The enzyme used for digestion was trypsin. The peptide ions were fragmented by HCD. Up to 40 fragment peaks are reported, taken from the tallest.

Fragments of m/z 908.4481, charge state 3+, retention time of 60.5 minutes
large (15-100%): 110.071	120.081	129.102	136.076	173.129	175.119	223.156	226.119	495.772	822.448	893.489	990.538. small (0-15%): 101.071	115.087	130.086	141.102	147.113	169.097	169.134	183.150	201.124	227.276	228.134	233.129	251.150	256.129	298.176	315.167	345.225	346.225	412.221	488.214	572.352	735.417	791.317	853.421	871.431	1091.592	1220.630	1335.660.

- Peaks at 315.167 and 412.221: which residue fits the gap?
  Between the peaks lies a gap of 97.054, matching proline (P), for which the residue mass is 97.053.

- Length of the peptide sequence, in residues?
  25 amino acid residues.

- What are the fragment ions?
  175.119	y1
345.225	y3
572.352	y5
735.417	y6
822.448	y7
893.489	y8
990.538	y9
495.772	y9^2+
1091.592	y10
1220.630	y11
1335.660	y12
201.124	b2
315.167	b3
412.221	b4
173.129	a2
141.102	int. PA-28
169.097	int. PA
226.119	int. PQ
228.134	int. LN
256.129	int. PAS
298.176	int. PLS
488.214	int. PQFD
101.071	imm. Q
120.081	imm. F
136.076	imm. Y

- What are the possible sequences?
  SLNPLSTPQFDSTDETPASYNLAVR
Certainty: confident, 99%
Other candidates: none close